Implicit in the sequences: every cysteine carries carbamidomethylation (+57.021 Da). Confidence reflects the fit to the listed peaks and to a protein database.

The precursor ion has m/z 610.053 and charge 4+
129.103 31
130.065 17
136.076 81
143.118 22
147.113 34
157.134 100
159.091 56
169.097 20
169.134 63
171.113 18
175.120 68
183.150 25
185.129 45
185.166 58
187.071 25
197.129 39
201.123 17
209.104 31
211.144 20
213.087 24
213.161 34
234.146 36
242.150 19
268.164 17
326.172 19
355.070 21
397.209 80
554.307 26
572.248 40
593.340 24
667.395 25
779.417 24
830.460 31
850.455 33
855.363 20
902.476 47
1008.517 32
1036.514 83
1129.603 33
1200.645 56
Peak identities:
m/z 136.076: Y immonium
m/z 175.120: y1
m/z 159.091: W immonium
m/z 1200.645: y10
m/z 572.248: b5
m/z 1129.603: y9
m/z 830.460: y6
m/z 209.104: b2
m/z 554.307: y4
m/z 667.395: y5
m/z 855.363: b8
Potential peptides:
1. AHAEYPDAPVWAGELYLELHR - 90%
Modifications: none
Elemental formula: C113H161N29O32
Calculated mass: 2436.1862 Da
Matched intensity: 31%
Bonds covered: 9 of 20
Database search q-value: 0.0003
Protein match: Mannosylglycerate hydrolase (mngB, A0ABY3Z5J5)
Precursor neutral mass: 2436.183 Da
Order not fixed by the main ion series: A1-H2, A3-Y5, P6-A8, P9-W11, G13-L15, E18-H20

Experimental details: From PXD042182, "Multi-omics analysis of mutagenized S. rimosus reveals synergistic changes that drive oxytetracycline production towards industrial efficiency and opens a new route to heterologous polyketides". Organism of origin: Streptomyces rimosus subsp. rimosus. Conditions of this sample: material: cells. Digest: trypsin. Recorded on Q Exactive HF. Fragment peaks have been charge-reduced to 1+ wherever their charge could be determined.